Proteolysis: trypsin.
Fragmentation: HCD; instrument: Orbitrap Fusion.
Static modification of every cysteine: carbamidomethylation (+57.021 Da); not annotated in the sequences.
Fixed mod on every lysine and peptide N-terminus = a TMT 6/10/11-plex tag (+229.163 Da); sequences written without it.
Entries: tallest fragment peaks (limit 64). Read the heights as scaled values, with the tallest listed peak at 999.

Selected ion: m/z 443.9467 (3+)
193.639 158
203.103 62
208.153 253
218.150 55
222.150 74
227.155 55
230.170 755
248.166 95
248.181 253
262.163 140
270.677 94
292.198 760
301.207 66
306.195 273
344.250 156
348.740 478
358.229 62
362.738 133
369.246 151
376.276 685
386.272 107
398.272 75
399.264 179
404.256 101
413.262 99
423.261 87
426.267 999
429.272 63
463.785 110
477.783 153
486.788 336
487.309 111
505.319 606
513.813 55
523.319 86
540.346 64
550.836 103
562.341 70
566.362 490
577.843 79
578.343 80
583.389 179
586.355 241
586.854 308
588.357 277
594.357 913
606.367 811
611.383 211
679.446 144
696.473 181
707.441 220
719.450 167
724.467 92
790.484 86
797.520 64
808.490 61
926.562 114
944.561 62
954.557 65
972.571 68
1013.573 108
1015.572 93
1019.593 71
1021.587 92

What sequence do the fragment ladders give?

The precursor at m/z 443.9467 with charge 3+ has a neutral mass of 1328.818 Da.

Reading from the C-terminal end, the y series starts at water plus a proton (19.018):
y1 376.276: +357.258 = K(+229.16)
y2 505.319: +129.043 = E
y3 606.367: +101.048 = T
y4 719.450: +113.083 = L/I
y5 790.484: +71.034 = A
y7 944.561: +154.077 = a gap that could be G + P
Spacing between the final y ion and MH+: 385.26 = R with the terminal +229.16

b series from the N-terminal end, starting value H+ (1.007):
b1 386.272: +385.265 = R with the terminal +229.16
b3 540.346: +154.074 = a gap that could be G + P
b4 611.383: +71.037 = A
b5 724.467: +113.084 = L/I
b7 954.557: +230.090 = a gap that could be E + T, or M + V
Last b ion to whole peptide (MH+, less water): 357.26 = K(+229.16)

That gives R[154.074]ALTEK; these steps do not settle the rest. Each L may be isoleucine.

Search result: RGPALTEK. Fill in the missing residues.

Gap 154.074 -> GP (154.074)
Calculated mass 1328.818 Da; observed 1328.818 Da.

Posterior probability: 0.99
Labelled peaks: b2-NH3 (426.267), b4-NH3 (594.357), y3 (606.367), intact tag (230.170), y1 (376.276), y2 (505.319), y3-H2O (588.357), b4++ (306.195), b5-NH3 (707.441), b4 (611.383), a5 (696.473), a4 (583.389), y4 (719.450), b1++ (193.639), b7++ (477.783), b3-NH3++ (262.163), b5++ (362.738), a7 (926.562), y2-H2O (487.309), b1 (386.272), b6-H2O++ (404.256), b6++ (413.262), b3++ (270.677), b5 (724.467), y5 (790.484), b3-NH3 (523.319), b2++ (222.150), b7 (954.557), b3 (540.346), y7 (944.561), b6-NH3 (808.490)